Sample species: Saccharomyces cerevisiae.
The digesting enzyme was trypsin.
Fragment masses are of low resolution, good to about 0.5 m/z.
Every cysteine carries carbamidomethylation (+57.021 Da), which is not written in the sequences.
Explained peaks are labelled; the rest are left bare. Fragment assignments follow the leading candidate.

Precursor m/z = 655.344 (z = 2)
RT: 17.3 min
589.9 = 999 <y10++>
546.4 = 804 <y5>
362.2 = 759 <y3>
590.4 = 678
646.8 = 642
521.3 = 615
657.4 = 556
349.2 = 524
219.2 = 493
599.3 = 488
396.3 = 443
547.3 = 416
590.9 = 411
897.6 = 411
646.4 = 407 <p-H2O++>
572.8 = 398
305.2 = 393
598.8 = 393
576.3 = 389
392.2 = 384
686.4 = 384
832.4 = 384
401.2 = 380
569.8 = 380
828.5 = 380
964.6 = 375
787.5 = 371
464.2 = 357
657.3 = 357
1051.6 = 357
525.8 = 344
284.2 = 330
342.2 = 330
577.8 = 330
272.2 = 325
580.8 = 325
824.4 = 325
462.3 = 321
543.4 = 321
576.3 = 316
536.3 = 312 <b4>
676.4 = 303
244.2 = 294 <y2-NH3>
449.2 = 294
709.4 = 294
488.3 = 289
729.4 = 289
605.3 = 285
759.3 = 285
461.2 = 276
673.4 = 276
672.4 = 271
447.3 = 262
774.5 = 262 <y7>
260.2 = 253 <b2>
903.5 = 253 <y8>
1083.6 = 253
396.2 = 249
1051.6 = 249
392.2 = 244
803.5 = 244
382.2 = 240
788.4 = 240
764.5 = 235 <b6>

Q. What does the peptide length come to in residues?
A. Residues: 11.

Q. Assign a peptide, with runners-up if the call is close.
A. MKFEDLLATNK
Certainty: 95%